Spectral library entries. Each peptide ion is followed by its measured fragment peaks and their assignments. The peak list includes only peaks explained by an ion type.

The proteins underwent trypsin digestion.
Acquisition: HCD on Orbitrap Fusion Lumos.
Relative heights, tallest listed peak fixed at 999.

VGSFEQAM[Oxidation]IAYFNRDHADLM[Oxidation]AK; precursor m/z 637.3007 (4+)
157.097 711 b2
218.150 224 y2
244.129 326 b3
301.187 209 y3-64
414.271 216 y4-64
421.171 177 GSFE internal
478.269 481 y4
593.296 208 y5
667.318 276 y11^2
716.852 470 y12-64^2
719.333 222 b7
748.851 839 y12^2
752.370 407 y13-64^2
784.370 999 y13^2
808.913 268 y14-64^2
840.911 479 y14^2
882.430 311 y15-64^2
914.431 307 y15^2
917.949 488 y16-64^2
949.950 416 y16^2
981.981 229 y17-64^2
1013.975 217 y17^2
Conf.: 99%

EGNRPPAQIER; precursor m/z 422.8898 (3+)
175.118 344 y1
220.105 195 b4-18^2
283.103 62 b3-18
304.161 138 y2
417.245 296 y3
439.203 999 b4-18
527.292 64 y4-18
528.276 216 y4-17
536.255 83 b5-18
545.302 272 y4
569.307 90 y10^2
569.810 93 y10^2+i
598.329 307 y5-18
616.339 149 y5
704.345 117 b7-18
713.392 111 y6
810.443 56 y7
Conf.: 99%

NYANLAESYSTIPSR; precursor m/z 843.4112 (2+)
175.118 445 y1
186.086 139 AN internal
189.086 142 ST internal
250.117 624 a2
278.112 481 b2
284.159 469 STI-18 internal
299.170 139 ANL internal
302.170 216 STI internal
342.176 161 y3-17
349.150 416 b3
359.203 813 y3
463.192 142 b4
472.287 165 y4
576.278 143 b5
660.367 261 y6
823.430 191 y7
910.463 514 y8
1039.507 711 y9
1110.545 999 y10
1223.629 312 y11
1337.672 478 y12
1408.708 386 y13
Conf.: 99%

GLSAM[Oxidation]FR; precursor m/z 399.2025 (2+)
86.096 723 imm(L/I)
120.080 149 imm(F)
131.081 60 SA-28 internal
143.117 999 a2
158.092 82 y1-17
159.076 56 SA internal
171.112 191 b2
175.118 315 y1
305.159 57 y2-17
322.186 102 y2
329.181 117 b4
405.223 111 y3-64
469.221 118 y3
476.259 127 y4-64
540.258 90 y4
563.291 893 y5-64
627.289 389 y5
Conf.: 99%